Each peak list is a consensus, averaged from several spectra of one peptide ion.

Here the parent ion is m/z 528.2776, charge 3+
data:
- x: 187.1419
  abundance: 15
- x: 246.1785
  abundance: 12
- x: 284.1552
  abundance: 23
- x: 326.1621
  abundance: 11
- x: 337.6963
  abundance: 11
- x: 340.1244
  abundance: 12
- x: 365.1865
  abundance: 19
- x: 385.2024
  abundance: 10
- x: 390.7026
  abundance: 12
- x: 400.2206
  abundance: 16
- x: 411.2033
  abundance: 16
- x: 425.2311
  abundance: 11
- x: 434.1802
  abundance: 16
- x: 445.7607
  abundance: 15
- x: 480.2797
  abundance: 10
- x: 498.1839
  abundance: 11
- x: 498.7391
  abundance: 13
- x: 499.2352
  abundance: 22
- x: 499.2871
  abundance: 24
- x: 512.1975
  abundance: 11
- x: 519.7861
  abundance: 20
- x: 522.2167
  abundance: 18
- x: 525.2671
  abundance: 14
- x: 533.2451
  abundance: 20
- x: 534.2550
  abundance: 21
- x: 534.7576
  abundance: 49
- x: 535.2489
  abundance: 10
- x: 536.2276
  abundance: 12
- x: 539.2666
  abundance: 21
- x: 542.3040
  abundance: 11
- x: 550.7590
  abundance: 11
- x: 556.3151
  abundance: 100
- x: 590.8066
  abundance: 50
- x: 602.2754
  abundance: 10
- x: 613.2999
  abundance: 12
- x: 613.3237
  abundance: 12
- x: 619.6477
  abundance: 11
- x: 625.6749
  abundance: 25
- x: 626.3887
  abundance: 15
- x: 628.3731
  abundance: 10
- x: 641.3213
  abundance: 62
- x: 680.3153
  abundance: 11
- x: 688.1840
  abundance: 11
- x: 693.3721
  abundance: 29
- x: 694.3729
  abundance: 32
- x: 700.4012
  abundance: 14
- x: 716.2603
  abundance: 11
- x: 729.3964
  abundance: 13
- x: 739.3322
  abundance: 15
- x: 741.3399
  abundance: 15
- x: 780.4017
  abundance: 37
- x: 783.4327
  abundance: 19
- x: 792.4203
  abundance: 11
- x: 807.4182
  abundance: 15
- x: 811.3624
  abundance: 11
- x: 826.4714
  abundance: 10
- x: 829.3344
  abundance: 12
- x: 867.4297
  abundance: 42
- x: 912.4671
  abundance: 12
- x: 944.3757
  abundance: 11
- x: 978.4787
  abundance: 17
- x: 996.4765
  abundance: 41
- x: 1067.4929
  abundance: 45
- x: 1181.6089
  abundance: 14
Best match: STITLAESSHGVAPGR
Assignment confidence: very strong, 99%
Mods: none
Bond coverage: 10 of 15
Residues whose order the peaks leave open: S1-I3, A13-R16
Interpreted peaks: 400.2206 [y4], 499.2871 [y5], 556.3151 [y6], 693.3721 [y7], 780.4017 [y8], 390.7026 [y8 2+], 867.4297 [y9], 996.4765 [y10], 498.7391 [y10 2+], 1067.4929 [y11], 534.2550 [y11 2+], 590.8066 [y12 2+], 641.3213 [y13 2+], 978.4787 [y10-H2O], 525.2671 [y11-H2O 2+], 284.1552 [b3-H2O], 385.2024 [b4-H2O], 365.1865 [internal-HGVA]

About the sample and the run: Taxonomy: Zea mays. Note that fragmentation was by CID.